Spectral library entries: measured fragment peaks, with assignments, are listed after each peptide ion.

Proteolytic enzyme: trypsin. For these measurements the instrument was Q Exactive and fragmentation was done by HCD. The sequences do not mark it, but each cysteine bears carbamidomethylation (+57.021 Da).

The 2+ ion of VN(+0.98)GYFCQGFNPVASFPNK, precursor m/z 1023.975
120.081=19.7 = immonium F
129.102=11.0 = y(1)-H2O
136.075=34.8 = immonium Y
136.266=5.7
137.279=5.8
142.970=7.4
147.113=8.4 = y(1)
174.543=6.0
175.118=5.9
212.102=25.8 = internal-NP
244.129=6.6 = a(3)
261.155=12.9 = y(2)
289.095=9.1 = internal-CQ
290.111=5.9
336.118=23.3 = internal-N(+0.98)GY
341.180=13.7 = y(3)-NH3
358.208=100.0 = y(3)
382.337=6.0
389.179=8.1
407.189=10.8
455.192=10.8
483.187=16.2 = internal-N(+0.98)GYF
491.535=5.7
505.273=24.0 = y(4)
554.260=12.7 = a(5)
582.250=6.0 = b(5)
592.304=22.4 = y(5)
626.285=7.9
663.345=34.0 = y(6)
820.389=5.9
828.288=6.1
859.461=34.3 = y(8)
860.475=10.9
973.508=6.7 = y(9)
1074.451=10.2 = b(9)
1177.603=29.2 = y(11)
1178.589=11.0
1188.468=11.5 = b(10)
1289.641=6.4
1305.648=10.0 = y(12)
1465.670=13.9 = y(13)
1466.655=10.3
P(correct): 95%